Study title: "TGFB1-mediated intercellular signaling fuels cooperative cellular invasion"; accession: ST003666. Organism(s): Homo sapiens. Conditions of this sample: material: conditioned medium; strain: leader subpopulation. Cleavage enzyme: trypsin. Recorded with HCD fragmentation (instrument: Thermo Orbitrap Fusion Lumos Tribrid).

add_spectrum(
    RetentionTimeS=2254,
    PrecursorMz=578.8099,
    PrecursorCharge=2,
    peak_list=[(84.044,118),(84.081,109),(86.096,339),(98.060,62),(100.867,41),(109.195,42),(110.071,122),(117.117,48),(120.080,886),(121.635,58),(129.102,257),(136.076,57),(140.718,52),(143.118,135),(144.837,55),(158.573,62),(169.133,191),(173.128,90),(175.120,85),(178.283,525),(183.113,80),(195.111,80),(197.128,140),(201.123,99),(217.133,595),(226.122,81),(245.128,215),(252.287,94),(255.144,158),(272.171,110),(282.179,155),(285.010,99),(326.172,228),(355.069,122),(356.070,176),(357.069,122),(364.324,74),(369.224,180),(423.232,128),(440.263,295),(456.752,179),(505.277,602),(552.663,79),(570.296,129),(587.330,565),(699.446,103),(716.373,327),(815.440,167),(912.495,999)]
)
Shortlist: {"FPPVEFPAPR": "99%"}
Modifications: none; Calculated mass: 1155.6077 Da; Share of listed intensity explained: 62%; Bonds covered: 8 of 9; Protein: Fatty acid synthase (FASN, P49327); Protein's organism: Homo sapiens; Termini: one end was not made by the enzyme; Residues the ladder does not order: P7-A8
Ions assigned: 84.044 E-H2O immonium, 120.080 F immonium, 169.133 int(PV-CO), 175.120 y1, 195.111 int(PP), 197.128 int(PV), 217.133 a2, 245.128 b2, 255.144 y2-NH3, 272.171 y2, 326.172 int(PVE), 440.263 y4, 456.752 y8++, 505.277 y9++, 570.296 b5, 587.330 y5, 716.373 y6, 815.440 y7, 912.495 y8